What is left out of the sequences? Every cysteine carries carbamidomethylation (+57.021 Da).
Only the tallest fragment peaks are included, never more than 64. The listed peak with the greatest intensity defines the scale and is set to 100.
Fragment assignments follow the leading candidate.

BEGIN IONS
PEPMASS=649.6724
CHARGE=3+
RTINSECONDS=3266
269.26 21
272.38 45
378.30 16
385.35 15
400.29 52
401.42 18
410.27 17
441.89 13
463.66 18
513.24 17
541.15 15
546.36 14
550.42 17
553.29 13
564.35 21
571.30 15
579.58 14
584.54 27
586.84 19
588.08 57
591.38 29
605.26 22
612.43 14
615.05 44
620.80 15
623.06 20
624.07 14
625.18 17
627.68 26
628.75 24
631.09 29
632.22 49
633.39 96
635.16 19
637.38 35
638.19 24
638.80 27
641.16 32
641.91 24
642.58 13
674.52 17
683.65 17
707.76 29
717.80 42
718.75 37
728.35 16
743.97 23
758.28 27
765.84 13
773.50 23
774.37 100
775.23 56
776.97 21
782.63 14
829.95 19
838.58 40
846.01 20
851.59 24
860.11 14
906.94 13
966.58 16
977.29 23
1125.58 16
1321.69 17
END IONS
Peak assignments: 272.38 = y2 | 400.29 = y3 | 401.42 = y3+i | 513.24 = y4 | 546.36 = b11^2 | 588.08 = y10^2 | 637.38 = y11^2 | 674.52 = b7 | 717.80 = b14^2 | 773.50 = b8 | 774.37 = b15^2 | 838.58 = b16^2 | 1321.69 = b13
Best hit: VGGM(ox)AEIVGFNTELLQPR
Certainty: 99%
Chemical formula: C85H139N23O27S
Mass error: +1.1 ppm
Explained intensity: 29%
Bond coverage: 7 of 17
Protein's organism: Escherichia coli
Precursor neutral mass: 1945.995 Da

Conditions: Organisms in this study: Escherichia coli and Salmonella enterica subsp. enterica serovar Typhimurium. The proteins were cleaved with trypsin. Fragment tolerance: 0.5 m/z.